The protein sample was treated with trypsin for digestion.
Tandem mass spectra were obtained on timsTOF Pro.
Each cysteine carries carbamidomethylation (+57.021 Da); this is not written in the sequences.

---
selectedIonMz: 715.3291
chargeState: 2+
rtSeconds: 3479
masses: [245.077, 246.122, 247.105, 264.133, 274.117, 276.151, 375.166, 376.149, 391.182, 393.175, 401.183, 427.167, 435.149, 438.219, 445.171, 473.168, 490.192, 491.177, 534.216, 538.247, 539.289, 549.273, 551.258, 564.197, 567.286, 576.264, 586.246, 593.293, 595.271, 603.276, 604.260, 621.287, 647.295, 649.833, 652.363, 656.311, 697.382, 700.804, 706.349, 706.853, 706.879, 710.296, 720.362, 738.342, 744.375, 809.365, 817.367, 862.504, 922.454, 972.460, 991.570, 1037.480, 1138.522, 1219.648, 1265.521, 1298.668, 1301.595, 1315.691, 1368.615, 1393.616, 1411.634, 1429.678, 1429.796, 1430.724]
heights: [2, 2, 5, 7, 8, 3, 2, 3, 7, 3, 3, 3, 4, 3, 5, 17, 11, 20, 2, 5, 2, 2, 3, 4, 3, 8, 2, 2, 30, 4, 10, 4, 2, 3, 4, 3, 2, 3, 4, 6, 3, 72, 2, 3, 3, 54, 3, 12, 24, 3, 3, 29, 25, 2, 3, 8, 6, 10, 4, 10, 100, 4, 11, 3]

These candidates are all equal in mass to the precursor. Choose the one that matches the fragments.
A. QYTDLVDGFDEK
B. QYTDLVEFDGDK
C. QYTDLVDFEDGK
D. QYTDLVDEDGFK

A, peptide QYTDLVDGFDEK. Matches among the b and y ions: 13 for A, 9 for B, 10 for C and 10 for D.

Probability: 99%
Peak assignments: 276.15 y2, 391.18 y3, 538.25 y4, 595.27 y5, 710.30 y6, 809.37 y7, 922.45 y8, 1037.48 y9, 1138.52 y10, 1301.60 y11, 393.18 b3, 621.29 b5, 720.36 b6, 274.12 b2-H2O, 375.17 b3-H2O, 376.15 b3-NH3, 490.19 b4-H2O, 491.18 b4-NH3, 603.28 b5-H2O, 604.26 b5-NH3, 817.37 b7-H2O, 1265.52 b11-H2O, 264.13 a2, 593.29 a5, 245.08 internal-DE, 435.15 internal-DGFD